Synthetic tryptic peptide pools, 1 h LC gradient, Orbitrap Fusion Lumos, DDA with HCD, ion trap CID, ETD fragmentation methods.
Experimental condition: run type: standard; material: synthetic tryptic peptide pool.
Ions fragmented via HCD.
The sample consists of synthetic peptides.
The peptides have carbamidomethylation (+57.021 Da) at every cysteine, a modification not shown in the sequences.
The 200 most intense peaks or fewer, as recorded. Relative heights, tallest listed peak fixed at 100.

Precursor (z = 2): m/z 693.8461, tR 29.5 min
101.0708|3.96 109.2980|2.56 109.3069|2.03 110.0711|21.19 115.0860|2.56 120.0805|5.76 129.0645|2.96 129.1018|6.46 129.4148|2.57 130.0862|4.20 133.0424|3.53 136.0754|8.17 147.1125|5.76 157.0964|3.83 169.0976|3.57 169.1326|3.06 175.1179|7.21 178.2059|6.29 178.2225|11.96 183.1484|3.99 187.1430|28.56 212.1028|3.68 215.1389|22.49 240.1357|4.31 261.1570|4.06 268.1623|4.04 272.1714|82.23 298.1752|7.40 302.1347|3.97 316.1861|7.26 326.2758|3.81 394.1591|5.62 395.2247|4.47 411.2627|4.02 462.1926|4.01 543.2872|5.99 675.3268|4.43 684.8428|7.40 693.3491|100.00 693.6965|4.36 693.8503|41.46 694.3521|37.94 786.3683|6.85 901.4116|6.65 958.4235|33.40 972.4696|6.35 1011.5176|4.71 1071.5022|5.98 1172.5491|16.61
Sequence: TLTIGDGGEVGDPR
Reliability: secure
Modifications: none
Calculated mass: 1385.6787 Da
Intensity explained: 56%
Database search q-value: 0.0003
Peptide ends: one end was not made by the enzyme
Order taken from the database: T1-L2, G5-D6, G7-E9, V10-D12
Peak identities: [(129.1018, "int(VG-CO)"), (157.0964, "int(VG)"), (175.1179, "y1"), (187.1430, "a2"), (215.1389, "b2"), (272.1714, "y2"), (298.1752, "b3-H2O"), (316.1861, "b3"), (411.2627, "b4-H2O"), (543.2872, "y5"), (684.8428, "precursor-H2O^2+"), (693.8503, "precursor^2+"), (694.3521, "precursor^2+ M+1"), (786.3683, "y8"), (958.4235, "y10"), (1071.5022, "y11"), (1172.5491, "y12")]